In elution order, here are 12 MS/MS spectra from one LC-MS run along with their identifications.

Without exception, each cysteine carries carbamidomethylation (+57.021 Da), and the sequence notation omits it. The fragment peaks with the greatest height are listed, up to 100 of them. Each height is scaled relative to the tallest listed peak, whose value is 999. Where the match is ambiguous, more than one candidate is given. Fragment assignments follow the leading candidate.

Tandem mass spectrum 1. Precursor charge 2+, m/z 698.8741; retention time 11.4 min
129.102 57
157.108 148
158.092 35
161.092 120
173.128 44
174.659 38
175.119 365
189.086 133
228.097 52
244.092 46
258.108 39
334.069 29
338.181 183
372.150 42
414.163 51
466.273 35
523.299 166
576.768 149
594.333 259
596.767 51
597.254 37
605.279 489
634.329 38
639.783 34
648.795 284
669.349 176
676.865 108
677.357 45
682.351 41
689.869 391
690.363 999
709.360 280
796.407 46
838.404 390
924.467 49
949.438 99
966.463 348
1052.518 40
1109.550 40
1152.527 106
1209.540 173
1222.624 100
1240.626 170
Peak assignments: 175.12 is y1 +R, 1240.63 is y11, 682.35 is b6, 796.41 is b7 +N, 924.47 is b8 +Q, 1052.52 is b9 +Q, 1109.55 is b10 +G, 1222.62 is b11 +L, 157.11 is y1-18, 158.09 is y1-17, 689.87 is parent-18^2+, 690.36 is parent-17^2+
Assignment: RPQTQANQQGLR
Confidence: 99%
Calculated monoisotopic mass: 1395.7331 Da | Cleavages seen: 7 of 11 | Order not fixed by the main ion series: P2-A6
Probable second peptide in the scan: TSGGEQEDAGKYR, charge 2, m/z 699.32; its peaks: 189.09 is b2, 338.18 is y2, 466.27 is y3, 523.30 is y4, 594.33 is y5, 709.36 is y6, 838.40 is y7, 966.46 is y8, 1152.53 is y10, 1209.54 is y11

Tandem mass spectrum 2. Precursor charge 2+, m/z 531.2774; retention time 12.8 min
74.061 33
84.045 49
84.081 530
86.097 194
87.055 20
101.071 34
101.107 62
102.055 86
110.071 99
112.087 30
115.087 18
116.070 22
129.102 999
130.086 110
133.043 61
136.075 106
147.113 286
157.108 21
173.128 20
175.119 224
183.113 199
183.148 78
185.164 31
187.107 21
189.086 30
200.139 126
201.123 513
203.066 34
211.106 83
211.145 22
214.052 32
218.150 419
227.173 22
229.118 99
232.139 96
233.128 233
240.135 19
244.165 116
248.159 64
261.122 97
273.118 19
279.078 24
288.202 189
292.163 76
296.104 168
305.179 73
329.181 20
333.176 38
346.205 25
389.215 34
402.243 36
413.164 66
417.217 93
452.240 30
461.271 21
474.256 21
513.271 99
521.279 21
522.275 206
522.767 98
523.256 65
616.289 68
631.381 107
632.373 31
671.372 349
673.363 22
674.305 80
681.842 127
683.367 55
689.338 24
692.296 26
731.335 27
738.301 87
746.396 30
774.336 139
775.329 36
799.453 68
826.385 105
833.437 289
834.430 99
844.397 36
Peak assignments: 147.11 is y1 +K, 218.15 is y2 +A, 333.18 is y3 +D, 461.27 is y4 +K, 631.38 is y6 +VA, 746.40 is y7 +D, 833.44 is y8 +S, 417.22 is y8^2+, 229.12 is b2 +EV, 844.40 is b8, 129.10 is y1-18, 130.09 is y1-17, 200.14 is y2-18, 211.11 is b2-18, 413.16 is b4-18, 826.39 is b8-18, 102.06 is a1, 201.12 is a2, 522.28 is parent-18^2+, 522.77 is parent-17^2+, 84.05 is E-18 immonium, 84.08 is K-17 immonium, 101.11 is K immonium
Assignment: EVSDVAKDAK
Confidence: 99%
Calculated monoisotopic mass: 1060.5401 Da | Cleavages seen: 7 of 9 | Order not fixed by the main ion series: E1-V2, V5-A6

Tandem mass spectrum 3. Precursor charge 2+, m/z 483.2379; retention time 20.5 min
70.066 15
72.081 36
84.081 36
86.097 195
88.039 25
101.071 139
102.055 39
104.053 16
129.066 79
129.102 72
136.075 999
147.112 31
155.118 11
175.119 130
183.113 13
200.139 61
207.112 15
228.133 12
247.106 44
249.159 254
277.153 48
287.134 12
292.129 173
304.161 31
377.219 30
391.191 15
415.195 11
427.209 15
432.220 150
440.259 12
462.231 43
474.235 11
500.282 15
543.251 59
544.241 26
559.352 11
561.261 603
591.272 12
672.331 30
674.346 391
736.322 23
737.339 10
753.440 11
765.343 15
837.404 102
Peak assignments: 175.12 is y1 +R, 304.16 is y2 +E, 432.22 is y3 +Q, 561.26 is y4 +E, 674.35 is y5 +I, 837.40 is y6 +Y, 129.07 is b2 +GA, 292.13 is b3 +Y, 287.13 is y2-17, 415.20 is y3-17, 543.25 is y4-18, 544.24 is y4-17, 101.07 is a2, 474.24 is parent-18^2+, 249.16 is int. YI-28, 277.15 is int. YI, 86.10 is L/I immonium, 102.06 is E immonium, 136.08 is Y immonium
Assignment: GAYIEQER
Confidence: 99%
Calculated monoisotopic mass: 964.4614 Da | Cleavages seen: 6 of 7 | Order not fixed by the main ion series: G1-A2

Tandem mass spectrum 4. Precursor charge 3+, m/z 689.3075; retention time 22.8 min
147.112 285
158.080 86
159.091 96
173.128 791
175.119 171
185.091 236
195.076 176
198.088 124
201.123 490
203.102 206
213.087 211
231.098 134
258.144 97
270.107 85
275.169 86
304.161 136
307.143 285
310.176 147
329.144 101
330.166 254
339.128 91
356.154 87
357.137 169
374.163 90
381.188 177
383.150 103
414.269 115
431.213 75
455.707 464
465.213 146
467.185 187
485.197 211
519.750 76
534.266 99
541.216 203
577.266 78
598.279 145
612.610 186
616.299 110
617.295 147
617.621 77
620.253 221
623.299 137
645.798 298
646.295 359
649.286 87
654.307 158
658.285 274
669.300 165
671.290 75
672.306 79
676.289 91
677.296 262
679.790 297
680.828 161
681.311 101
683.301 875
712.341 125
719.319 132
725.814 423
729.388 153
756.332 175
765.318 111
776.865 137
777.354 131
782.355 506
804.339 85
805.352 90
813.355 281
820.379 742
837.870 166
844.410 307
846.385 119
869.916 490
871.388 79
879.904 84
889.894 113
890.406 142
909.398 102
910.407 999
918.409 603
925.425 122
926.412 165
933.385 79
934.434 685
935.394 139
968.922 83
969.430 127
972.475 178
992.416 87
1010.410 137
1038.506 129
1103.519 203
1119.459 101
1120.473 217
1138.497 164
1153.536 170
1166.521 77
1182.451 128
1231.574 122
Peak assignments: 147.11 is y1 +K, 307.14 is y2 +C, 465.21 is y4 +SA, 669.30 is y6 +GF, 756.33 is y7 +S, 813.36 is y8 +G, 910.41 is y9 +P, 455.71 is y9^2+, 1038.51 is y10 +K, 519.75 is y10^2+, 1153.54 is y11 +D, 577.27 is y11^2+, 645.80 is y12^2+ +H, 725.81 is y13^2+ +C, 782.36 is y14^2+ +L, 846.39 is y15^2+ +Q, 889.89 is y16^2+ +S, 918.41 is y17^2+ +G, 612.61 is y17^3+, 968.92 is y18^2+ +T, 646.30 is y18^3+, 231.10 is b2 +ET, 616.30 is b6, 837.87 is y15-17^2+, 909.40 is y17-18^2+, 213.09 is b2-18, 270.11 is b3-18, 357.14 is b4-18, 485.20 is b5-18, 598.28 is b6-18, 1010.41 is b9-18, 1138.50 is b10-18, 871.39 is b17-18^2+, 203.10 is a2, 683.30 is parent-18^3+, 381.19 is int. HDK, 541.22 is int. CHDK, 969.43 is y18^2+ 13C
Assignment: ETGSQLCHDKPGSGFSACK
Confidence: 99%
Calculated monoisotopic mass: 2064.8993 Da | Cleavages seen: 16 of 18 | From protein: Choline transporter-like protein (100120605, A0A7M7G4V8) | Position in protein: 126-144 | Taxon: Nasonia vitripennis | Order not fixed by the main ion series: G14-F15, S16-A17

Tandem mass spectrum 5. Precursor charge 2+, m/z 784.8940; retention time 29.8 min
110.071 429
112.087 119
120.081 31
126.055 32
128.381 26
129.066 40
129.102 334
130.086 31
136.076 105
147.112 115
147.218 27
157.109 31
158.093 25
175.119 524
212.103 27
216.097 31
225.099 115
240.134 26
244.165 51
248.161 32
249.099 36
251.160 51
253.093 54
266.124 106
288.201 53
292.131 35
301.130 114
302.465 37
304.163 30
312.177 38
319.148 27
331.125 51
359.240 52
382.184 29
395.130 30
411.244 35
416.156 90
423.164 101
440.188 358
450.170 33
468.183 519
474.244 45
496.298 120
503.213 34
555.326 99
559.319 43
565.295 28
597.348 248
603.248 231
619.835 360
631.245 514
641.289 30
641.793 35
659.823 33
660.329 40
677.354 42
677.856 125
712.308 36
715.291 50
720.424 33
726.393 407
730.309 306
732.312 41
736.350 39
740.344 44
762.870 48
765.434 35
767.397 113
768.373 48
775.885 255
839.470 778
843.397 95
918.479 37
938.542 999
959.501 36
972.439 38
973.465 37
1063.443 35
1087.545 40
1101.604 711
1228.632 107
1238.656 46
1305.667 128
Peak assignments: 175.12 is y1 +R, 288.20 is y2 +L, 359.24 is y3 +A, 496.30 is y4 +H, 597.35 is y5 +T, 726.39 is y6 +E, 839.47 is y7 +I, 938.54 is y8 +V, 1101.60 is y9 +Y, 1238.66 is y10 +H, 619.84 is y10^2+, 677.35 is y11^2+ +D, 216.10 is b2 +TN, 331.13 is b3 +D, 468.18 is b4 +H, 631.25 is b5 +Y, 730.31 is b6 +V, 843.40 is b7 +I, 972.44 is b8 +E, 641.29 is b11^2+ +THA, 157.11 is y1-18, 158.09 is y1-17, 450.17 is b4-18, 712.31 is b6-18, 440.19 is a4, 603.25 is a5, 775.89 is parent-18^2+, 225.10 is int. DH-28, 253.09 is int. DH, 301.13 is int. HY, 416.16 is int. DHY, 110.07 is H immonium, 112.09 is R-17 immonium, 136.08 is Y immonium, 641.79 is b11^2+ 13C
Assignment: TNDHYVIETHALR
Confidence: 99%
Calculated monoisotopic mass: 1567.7743 Da | Cleavages seen: 11 of 12 | Order not fixed by the main ion series: T1-N2

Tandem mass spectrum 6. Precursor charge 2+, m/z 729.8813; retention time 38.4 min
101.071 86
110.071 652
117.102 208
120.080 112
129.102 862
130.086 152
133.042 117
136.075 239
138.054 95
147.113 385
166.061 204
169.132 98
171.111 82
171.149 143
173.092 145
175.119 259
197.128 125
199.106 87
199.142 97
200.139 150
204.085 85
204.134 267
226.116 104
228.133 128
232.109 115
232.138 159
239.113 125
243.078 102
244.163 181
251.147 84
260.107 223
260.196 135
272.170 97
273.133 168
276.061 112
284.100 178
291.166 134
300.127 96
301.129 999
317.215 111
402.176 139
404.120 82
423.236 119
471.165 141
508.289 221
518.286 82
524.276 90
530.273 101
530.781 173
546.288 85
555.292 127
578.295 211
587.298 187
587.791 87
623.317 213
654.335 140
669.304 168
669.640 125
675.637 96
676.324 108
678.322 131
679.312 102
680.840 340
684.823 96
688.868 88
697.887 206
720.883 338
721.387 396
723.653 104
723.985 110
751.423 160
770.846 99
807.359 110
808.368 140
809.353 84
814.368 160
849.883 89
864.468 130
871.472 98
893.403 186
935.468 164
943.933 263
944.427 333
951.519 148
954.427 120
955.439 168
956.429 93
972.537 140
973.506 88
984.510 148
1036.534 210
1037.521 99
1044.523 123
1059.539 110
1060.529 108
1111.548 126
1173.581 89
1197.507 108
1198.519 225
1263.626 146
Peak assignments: 147.11 is y1 +K, 204.13 is y2 +G, 291.17 is y3 +S, 1036.53 is y10, 1173.58 is y11 +H, 587.30 is y11^2+, 173.09 is b2 +TA, 423.24 is b4 +IH, 524.28 is b5 +T, 129.10 is y1-18, 130.09 is y1-17, 972.54 is y10-64, 578.30 is y11-18^2+, 1037.52 is b10-18, 697.89 is parent-64^2+, 720.88 is parent-18^2+, 110.07 is H immonium, 721.39 is parent-18^2+ 13C
Assignment: TAIHTAAIEM(+15.99)LSGK
Confidence: 99%
Calculated monoisotopic mass: 1457.7548 Da | Cleavages seen: 7 of 13 | From protein: Hydroxysteroid dehydrogenase-like protein 2 (100117097, A0A7M7G8R7) | Position in protein: 199-212 | Taxon: Nasonia vitripennis | Order not fixed by the main ion series: T1-A2, A6-L11
Probable second peptide in the scan: YHTSASGDEQCSLKDYIGR, charge 3, m/z 729.66; its peaks: 175.12 is y1, 232.14 is y2, 301.13 is b2, 402.18 is b3, 508.29 is y4, 623.32 is y5, 951.52 is y8, 1111.55 is y9

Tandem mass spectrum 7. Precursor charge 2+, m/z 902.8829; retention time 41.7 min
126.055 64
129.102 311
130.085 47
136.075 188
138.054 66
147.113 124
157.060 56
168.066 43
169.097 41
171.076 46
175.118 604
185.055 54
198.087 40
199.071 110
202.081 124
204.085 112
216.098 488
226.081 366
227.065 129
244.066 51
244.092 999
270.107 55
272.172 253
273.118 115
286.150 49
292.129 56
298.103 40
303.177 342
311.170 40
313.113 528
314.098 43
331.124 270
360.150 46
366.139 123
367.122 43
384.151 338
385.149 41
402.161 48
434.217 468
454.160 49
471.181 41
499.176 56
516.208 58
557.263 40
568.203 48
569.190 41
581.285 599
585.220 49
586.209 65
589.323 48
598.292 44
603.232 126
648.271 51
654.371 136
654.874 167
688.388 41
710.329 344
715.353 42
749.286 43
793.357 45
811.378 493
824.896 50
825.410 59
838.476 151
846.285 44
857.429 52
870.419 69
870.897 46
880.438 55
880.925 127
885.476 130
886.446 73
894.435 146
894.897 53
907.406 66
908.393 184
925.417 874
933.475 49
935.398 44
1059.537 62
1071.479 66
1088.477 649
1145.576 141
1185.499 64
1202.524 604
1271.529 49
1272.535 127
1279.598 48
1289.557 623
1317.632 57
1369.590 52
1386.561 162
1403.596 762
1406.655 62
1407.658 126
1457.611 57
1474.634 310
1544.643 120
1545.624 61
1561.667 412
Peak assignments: 175.12 is y1 +R, 303.18 is y2 +Q, 434.22 is y3 +M, 581.29 is y4 +F, 710.33 is y5 +E, 811.38 is y6 +T, 925.42 is y7 +N, 1088.48 is y8 +Y, 1202.52 is y9 +N, 1289.56 is y10 +S, 1403.60 is y11 +N, 1474.63 is y12 +A, 1561.67 is y13 +S, 244.09 is b2 +NE, 331.12 is b3 +S, 402.16 is b4 +A, 516.21 is b5 +N, 603.23 is b6 +S, 286.15 is y2-17, 793.36 is y6-18, 907.41 is y7-18, 908.39 is y7-17, 1185.50 is y9-17, 1272.54 is y10-17, 1386.56 is y11-17, 1457.61 is y12-17, 1544.64 is y13-17, 226.08 is b2-18, 227.07 is b2-17, 313.11 is b3-18, 314.10 is b3-17, 384.15 is b4-18, 499.18 is b5-17, 585.22 is b6-18, 586.21 is b6-17, 216.10 is a2, 202.08 is int. NS, 273.12 is int. SAN, 360.15 is int. SANS, 136.08 is Y immonium
Assignment: NESANSNYNTEFMQR
Confidence: 99%
Calculated monoisotopic mass: 1803.7482 Da | Cleavages seen: 13 of 14 | From protein: ATP-dependent 6-phosphofructokinase (100115310, A0A7M7HAR5) | Position in protein: 651-665 | Taxon: Nasonia vitripennis | Order not fixed by the main ion series: N1-E2

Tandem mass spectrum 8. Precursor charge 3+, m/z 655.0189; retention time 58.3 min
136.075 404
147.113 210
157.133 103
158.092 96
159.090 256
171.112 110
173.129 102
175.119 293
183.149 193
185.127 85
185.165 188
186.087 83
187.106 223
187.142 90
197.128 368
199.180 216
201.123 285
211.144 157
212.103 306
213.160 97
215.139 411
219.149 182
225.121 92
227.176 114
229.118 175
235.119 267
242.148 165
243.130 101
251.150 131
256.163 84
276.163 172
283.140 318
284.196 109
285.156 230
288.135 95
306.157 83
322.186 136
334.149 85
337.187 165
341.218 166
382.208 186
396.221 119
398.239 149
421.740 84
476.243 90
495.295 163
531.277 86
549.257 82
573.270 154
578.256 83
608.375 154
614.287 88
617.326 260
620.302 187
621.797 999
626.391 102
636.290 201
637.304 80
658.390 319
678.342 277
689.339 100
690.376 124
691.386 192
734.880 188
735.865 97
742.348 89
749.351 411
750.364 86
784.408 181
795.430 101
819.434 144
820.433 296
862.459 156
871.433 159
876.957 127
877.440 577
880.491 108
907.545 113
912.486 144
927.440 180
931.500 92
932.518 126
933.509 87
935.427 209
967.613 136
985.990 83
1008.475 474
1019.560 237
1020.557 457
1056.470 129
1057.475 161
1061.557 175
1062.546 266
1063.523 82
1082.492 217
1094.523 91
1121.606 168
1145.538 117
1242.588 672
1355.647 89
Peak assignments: 175.12 is y1 +R, 276.16 is y2 +T, 877.44 is y8, 1008.48 is y9 +M, 1145.54 is y10 +H, 573.27 is y10^2+, 1242.59 is y11 +P, 621.80 is y11^2+, 678.34 is y12^2+ +I, 734.88 is y13^2+ +I, 784.41 is y14^2+ +V, 876.96 is y16^2+ +NA, 617.33 is y17^3+ +P, 211.14 is b2 +LP, 396.22 is b4 +NA, 495.30 is b5 +V, 608.38 is b6 +I, 158.09 is y1-17, 183.15 is a2, 283.14 is int. PNA, 284.20 is int. AVI, 285.16 is int. NAV, 382.21 is int. PNAV, 398.24 is int. NAVI
Assignment: LPNAVIIPHMGSQTVETR
Confidence: 99%
Calculated monoisotopic mass: 1962.0357 Da | Cleavages seen: 11 of 17 | Order not fixed by the main ion series: N3-A4, G11-E16

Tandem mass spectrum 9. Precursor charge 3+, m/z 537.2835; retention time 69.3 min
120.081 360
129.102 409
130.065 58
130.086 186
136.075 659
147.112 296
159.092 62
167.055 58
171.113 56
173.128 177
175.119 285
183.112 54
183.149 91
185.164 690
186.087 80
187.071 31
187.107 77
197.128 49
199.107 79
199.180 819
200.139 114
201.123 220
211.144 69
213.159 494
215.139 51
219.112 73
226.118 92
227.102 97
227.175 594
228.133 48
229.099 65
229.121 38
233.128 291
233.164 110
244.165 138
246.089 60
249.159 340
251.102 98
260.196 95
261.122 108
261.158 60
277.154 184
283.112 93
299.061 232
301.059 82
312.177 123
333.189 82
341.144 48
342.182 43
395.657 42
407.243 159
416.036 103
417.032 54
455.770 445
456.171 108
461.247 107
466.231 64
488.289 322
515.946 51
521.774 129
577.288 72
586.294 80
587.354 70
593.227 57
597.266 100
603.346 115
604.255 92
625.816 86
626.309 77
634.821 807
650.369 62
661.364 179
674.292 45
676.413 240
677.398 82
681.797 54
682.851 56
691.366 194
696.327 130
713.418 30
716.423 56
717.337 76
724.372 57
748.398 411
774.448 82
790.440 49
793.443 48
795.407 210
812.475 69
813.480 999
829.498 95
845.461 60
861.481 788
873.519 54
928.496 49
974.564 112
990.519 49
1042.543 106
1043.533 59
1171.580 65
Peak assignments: 147.11 is y1 +K, 260.20 is y2 +L, 488.29 is y4 +PM, 587.35 is y5 +V, 829.50 is y7 +NK, 650.37 is y11^2+, 129.10 is y1-18, 130.09 is y1-17, 812.48 is y7-17, 283.11 is a2, 515.95 is parent-64^3+, 136.08 is Y immonium
Assignment: M(+15.99)YEDLINKVPMLK
Confidence: 90%
Calculated monoisotopic mass: 1608.8255 Da | Cleavages seen: 6 of 12 | Order not fixed by the main ion series: M1-Y2, E3-I6, N7-K8, P10-M11
Probable second peptide in the scan: LLLPENDHGAFLIR, charge 3, m/z 536.64; its peaks: 175.12 is y1, 227.18 is b2, 676.41 is y6, 928.50 is y8, 1042.54 is y9, 1171.58 is y10

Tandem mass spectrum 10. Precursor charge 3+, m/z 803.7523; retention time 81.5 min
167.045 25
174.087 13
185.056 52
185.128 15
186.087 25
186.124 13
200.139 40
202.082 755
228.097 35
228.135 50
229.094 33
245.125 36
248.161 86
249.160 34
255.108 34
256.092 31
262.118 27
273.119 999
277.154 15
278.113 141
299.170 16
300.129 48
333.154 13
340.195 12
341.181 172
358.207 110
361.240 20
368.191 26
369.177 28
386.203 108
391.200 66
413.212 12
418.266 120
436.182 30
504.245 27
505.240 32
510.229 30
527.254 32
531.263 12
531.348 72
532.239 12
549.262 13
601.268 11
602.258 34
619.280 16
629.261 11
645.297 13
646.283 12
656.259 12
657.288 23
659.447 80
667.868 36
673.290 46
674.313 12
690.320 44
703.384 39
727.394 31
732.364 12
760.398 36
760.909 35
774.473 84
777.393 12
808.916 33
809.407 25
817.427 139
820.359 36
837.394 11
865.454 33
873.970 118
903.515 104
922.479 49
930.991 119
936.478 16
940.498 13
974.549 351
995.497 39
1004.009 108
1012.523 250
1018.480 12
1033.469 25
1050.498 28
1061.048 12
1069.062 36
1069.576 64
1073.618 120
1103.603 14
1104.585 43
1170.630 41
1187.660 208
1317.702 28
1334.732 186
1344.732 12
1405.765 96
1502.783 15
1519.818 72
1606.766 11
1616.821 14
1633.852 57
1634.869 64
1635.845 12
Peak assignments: 248.16 is y2 +TK, 361.24 is y3 +L, 418.27 is y4 +G, 531.35 is y5 +L, 659.45 is y6 +K, 774.47 is y7 +D, 903.52 is y8 +E, 974.55 is y9 +A, 1073.62 is y10 +V, 1187.66 is y11 +N, 1334.73 is y12 +F, 667.87 is y12^2+, 1405.77 is y13 +A, 703.38 is y13^2+, 1519.82 is y14 +N, 760.40 is y14^2+, 1633.85 is y15 +N, 817.43 is y15^2+, 873.97 is y16^2+ +L, 930.99 is y17^2+ +N, 1012.52 is y18^2+ +Y, 1069.06 is y19^2+ +I, 1104.59 is y20^2+ +A, 202.08 is b2 +SN, 273.12 is b3 +A, 386.20 is b4 +I, 549.26 is b5 +Y, 1170.63 is y11-17, 1317.70 is y12-17, 1502.78 is y14-17, 1616.82 is y15-17, 808.92 is y15-17^2+, 865.45 is y16-17^2+, 922.48 is y17-17^2+, 1004.01 is y18-17^2+, 185.06 is b2-17, 255.11 is b3-18, 256.09 is b3-17, 368.19 is b4-18, 369.18 is b4-17, 532.24 is b5-17, 645.30 is b6-18, 646.28 is b6-17, 174.09 is a2, 245.13 is a3, 358.21 is a4, 185.13 is int. AI, 186.09 is int. NA, 200.14 is int. NL-28, 228.14 is int. NL, 229.09 is int. NN, 249.16 is int. IY-28, 262.12 is int. FN, 277.15 is int. IY, 278.11 is int. YN, 299.17 is int. NAI, 300.13 is int. NNA, 333.15 is int. NAF, 391.20 is int. IYN, 413.21 is int. LNNA, 505.24 is int. YNLN, 1634.87 is y15 13C
Assignment: SNAIYNLNNAFNVAEDKLGLTK
Confidence: 99%
Calculated monoisotopic mass: 2408.2336 Da | Cleavages seen: 19 of 21 | Order not fixed by the main ion series: S1-N2, T21-K22

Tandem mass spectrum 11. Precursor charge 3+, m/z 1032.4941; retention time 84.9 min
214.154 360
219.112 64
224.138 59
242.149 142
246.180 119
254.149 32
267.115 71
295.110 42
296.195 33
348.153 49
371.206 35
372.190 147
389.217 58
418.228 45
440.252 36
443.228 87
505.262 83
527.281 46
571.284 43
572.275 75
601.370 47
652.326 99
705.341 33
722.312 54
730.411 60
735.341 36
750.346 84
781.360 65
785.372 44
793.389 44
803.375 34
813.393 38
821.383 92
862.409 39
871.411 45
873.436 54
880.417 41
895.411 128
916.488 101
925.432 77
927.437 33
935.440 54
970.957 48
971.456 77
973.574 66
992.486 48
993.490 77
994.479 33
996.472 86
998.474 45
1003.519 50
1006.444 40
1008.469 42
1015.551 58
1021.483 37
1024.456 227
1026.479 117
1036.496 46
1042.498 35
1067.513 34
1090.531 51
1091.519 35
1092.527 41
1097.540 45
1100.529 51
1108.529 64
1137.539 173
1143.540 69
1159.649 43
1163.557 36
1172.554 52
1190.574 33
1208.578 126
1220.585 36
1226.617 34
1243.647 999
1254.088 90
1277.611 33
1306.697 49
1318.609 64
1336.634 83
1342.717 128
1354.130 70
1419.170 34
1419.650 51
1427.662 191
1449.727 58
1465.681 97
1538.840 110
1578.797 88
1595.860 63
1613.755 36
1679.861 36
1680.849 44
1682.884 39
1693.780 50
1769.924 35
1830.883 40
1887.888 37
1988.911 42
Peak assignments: 246.18 is y2 +VK, 418.23 is y4 +GD, 505.26 is y5 +S, 652.33 is y6 +F, 781.36 is y7 +E, 895.41 is y8 +N, 1024.46 is y9 +E, 1137.54 is y10 +I, 1336.63 is y12 +QA, 1465.68 is y13 +E, 1693.78 is y15 +DI, 1988.91 is y18 +TGH, 1108.53 is y20^2+ +NI, 1172.55 is y21^2+ +Q, 1254.09 is y22^2+ +Y, 1318.61 is y23^2+ +E, 1354.13 is y24^2+ +A, 1427.66 is y25^2+ +F, 242.15 is b2 +QI, 389.22 is b3 +F, 880.42 is b7, 1208.58 is b10 +NIT, 1887.89 is b16, 1036.50 is b18^2+ +AI, 1006.44 is y9-18, 1042.50 is y19-18^2+, 1163.56 is y21-18^2+, 1419.17 is y25-17^2+, 224.14 is b2-18, 371.21 is b3-18, 372.19 is b3-17, 443.23 is b4-17, 571.28 is b5-18, 572.28 is b5-17, 735.34 is b6-17, 862.41 is b7-18, 1090.53 is b9-17, 1190.57 is b10-18, 750.35 is b13-18^2+, 1613.76 is b14-17, 871.41 is b15-18^2+, 935.44 is b16-18^2+, 970.96 is b17-18^2+, 971.46 is b17-17^2+, 1092.53 is b19-17^2+, 214.15 is a2, 1026.48 is parent-18^3+, 219.11 is int. FA, 348.15 is int. FAE
Assignment: QIFAEYQNITGHDIEQAIENEFSGDVK
Confidence: 99%
Calculated monoisotopic mass: 3094.4520 Da | Cleavages seen: 20 of 26 | Order not fixed by the main ion series: Q1-I2, N8-I9, G11-H12, D13-I14, G24-D25, V26-K27

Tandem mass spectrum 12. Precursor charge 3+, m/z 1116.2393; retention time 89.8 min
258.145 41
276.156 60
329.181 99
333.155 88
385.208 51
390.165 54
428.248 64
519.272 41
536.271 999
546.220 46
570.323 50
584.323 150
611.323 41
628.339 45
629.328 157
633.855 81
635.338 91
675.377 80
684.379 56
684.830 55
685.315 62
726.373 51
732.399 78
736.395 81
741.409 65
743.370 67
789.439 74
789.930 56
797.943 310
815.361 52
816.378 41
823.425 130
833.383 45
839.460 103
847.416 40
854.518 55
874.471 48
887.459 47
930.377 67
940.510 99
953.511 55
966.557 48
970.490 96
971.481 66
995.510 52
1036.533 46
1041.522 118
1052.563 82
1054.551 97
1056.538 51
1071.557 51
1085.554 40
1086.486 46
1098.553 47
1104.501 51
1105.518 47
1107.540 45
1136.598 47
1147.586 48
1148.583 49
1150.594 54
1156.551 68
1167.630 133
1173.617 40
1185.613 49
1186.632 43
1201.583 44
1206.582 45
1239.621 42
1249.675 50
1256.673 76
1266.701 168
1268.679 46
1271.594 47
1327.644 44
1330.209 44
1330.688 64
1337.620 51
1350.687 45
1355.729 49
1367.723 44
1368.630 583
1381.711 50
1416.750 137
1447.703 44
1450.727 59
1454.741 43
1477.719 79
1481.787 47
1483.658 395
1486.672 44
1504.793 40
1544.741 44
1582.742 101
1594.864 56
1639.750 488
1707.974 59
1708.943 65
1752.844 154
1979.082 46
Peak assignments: 276.16 is y2 +EK, 536.27 is y4 +PY, 635.34 is y5 +V, 736.40 is y6 +T, 823.43 is y7 +S, 970.49 is y8 +F, 1041.52 is y9 +A, 1156.55 is y10 +D, 1271.59 is y11 +D, 1368.63 is y12 +P, 684.83 is y12^2+, 1483.66 is y13 +D, 1582.74 is y14 +V, 1639.75 is y15 +G, 1752.84 is y16 +I, 258.15 is b5^2+, 629.33 is b6 +N, 726.37 is b7 +P, 839.46 is b8 +L, 940.51 is b9 +T, 1054.55 is b10 +N, 1167.63 is b11 +L, 584.32 is b11^2+, 1266.70 is b12 +V, 633.86 is b12^2+, 684.38 is b13^2+ +T, 1481.79 is b14 +N, 741.41 is b14^2+, 1594.86 is b15 +L, 797.94 is b15^2+, 1707.97 is b16 +I, 1979.08 is b19 +GVD, 1454.74 is b28^2+, 1350.69 is y25-18^2+, 611.32 is b6-18, 1036.53 is b10-18, 519.27 is b10-17^2+, 1150.59 is b11-17, 1249.68 is b12-17, 675.38 is b13-18^2+, 732.40 is b14-18^2+, 789.44 is b15-17^2+, 874.47 is b17-17^2+, 329.18 is int. LTN, 385.21 is int. IGVD, 390.17 is int. PYE, 428.25 is int. TNLV, 546.22 is int. PDDAF
Assignment: TLGDKNPLTNLVTNLIGVDPDDAFSTVPYEK
Confidence: 99%
Calculated monoisotopic mass: 3345.6980 Da | Cleavages seen: 25 of 30 | From protein: Leukotriene A(4) hydrolase (A0A7M7G9D0) | Position in protein: 396-426 | Taxon: Nasonia vitripennis | Order not fixed by the main ion series: T1-K5, E30-K31

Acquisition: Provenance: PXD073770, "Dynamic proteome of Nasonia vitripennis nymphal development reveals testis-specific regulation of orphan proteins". Sample source (organism): Nasonia vitripennis. Enzymatic digestion was performed using trypsin. Instrument: Q Exactive HF.